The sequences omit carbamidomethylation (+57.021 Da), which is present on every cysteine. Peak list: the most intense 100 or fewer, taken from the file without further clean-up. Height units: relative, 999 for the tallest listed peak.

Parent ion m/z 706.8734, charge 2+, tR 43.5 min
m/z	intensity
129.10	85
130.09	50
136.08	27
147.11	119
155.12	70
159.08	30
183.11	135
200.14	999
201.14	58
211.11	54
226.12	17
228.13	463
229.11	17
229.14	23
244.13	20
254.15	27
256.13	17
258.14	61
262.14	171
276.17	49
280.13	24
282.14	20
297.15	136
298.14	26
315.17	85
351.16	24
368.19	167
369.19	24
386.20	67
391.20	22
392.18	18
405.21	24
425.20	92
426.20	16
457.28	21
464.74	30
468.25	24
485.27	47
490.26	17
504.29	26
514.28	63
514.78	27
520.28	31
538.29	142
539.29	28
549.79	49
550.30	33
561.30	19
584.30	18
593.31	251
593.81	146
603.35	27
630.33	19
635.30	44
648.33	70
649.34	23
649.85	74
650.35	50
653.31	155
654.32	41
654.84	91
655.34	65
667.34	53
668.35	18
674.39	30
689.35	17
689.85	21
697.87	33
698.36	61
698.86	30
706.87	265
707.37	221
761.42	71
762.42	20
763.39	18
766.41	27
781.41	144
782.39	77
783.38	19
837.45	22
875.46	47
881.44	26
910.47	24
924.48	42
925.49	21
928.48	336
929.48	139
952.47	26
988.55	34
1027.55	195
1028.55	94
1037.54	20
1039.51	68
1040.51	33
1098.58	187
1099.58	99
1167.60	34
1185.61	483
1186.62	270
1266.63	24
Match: NLSAVFKDLYDK 0.99
Molecular formula: C65H101N15O20 | Theoretical neutral mass: 1411.7347 Da | Precursor mass error: -1.8 ppm | Intensity explained: 84% | Backbone bonds with an ion: 11 of 11 | Precursor neutral mass: 1411.732 Da
Fragment matches: 147.11: y1, 262.14: y2, 425.20: y3, 538.29: y4, 653.31: y5, 781.41: y6, 928.48: y7, 464.74: y7^2+, 1027.55: y8, 514.28: y8^2+, 1098.58: y9, 549.79: y9^2+, 1185.61: y10, 593.31: y10^2+, 649.85: y11^2+, 228.13: b2, 315.17: b3, 386.20: b4, 485.27: b5, 875.46: b8, 988.55: b9, 1266.63: b11, 129.10: y1-H2O, 130.09: y1-NH3, 244.13: y2-H2O, 520.28: y4-H2O, 635.30: y5-H2O, 763.39: y6-H2O, 910.47: y7-H2O, 1167.60: y10-H2O, 584.30: y10-H2O^2+, 211.11: b2-NH3, 297.15: b3-H2O, 298.14: b3-NH3, 368.19: b4-H2O, 468.25: b5-NH3, 200.14: a2, 457.28: a5, 697.87: precursor-H2O^2+, 698.36: precursor-NH3^2+, 706.87: precursor^2+, 159.08: SA internal, 258.14: SAV internal, 276.17: FK internal, 391.20: FKD internal, 392.18: DLY internal, 405.21: SAVF internal, 490.26: VFKD internal, 136.08: immonium Y, 201.14: a2 M+1, 229.14: b2 M+1, 426.20: y3 M+1, 514.78: y8^2+ M+1, 539.29: y4 M+1, 550.30: y9^2+ M+1, 593.81: y10^2+ M+1, 650.35: y11^2+ M+1, 654.32: y5 M+1, 698.86: precursor-NH3^2+ M+1, 707.37: precursor^2+ M+1, 929.48: y7 M+1, 1028.55: y8 M+1, 1099.58: y9 M+1, 1186.62: y10 M+1

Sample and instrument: Sample conditions: run type: standard. Ions fragmented via HCD. The sample consists of synthetic peptides.